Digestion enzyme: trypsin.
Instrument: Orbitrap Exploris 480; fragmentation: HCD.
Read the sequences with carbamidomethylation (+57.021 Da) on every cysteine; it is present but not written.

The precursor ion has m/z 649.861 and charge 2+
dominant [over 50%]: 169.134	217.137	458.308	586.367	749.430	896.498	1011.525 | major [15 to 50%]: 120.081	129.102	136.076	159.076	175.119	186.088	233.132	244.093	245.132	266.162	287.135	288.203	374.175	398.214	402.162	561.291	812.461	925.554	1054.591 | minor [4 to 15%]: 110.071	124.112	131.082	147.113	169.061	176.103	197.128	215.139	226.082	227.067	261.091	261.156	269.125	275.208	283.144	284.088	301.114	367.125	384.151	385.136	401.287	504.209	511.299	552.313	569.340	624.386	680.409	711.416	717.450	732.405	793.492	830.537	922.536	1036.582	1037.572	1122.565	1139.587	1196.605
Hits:
* LMEITSLLHKN, probability 0.99
Chemical formula: C57H99N15O17S; Calculated mass: 1297.7064 Da; Share of listed intensity explained: 22%; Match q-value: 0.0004; Observed mass: 1297.707 Da
Marked peaks:
110.071 → H immonium
217.137 → a2
245.132 → b2
261.156 → y2
374.175 → b3
398.214 → y3
511.299 → y4
624.386 → y5
711.416 → y6
812.461 → y7
925.554 → y8
1036.582 → y9-H2O
1037.572 → y9-NH3
1054.591 → y9
Likely co-fragmented peptide: TGQDFYQGLLR (2+, m/z 649.33): b2 159.076, y1 175.119, b3 287.135, y2 288.203, y3 401.287, b4 402.162, y4 458.308, y5 586.367, y6 749.430, y7 896.498, y8 1011.525, y9 1139.587, y10 1196.605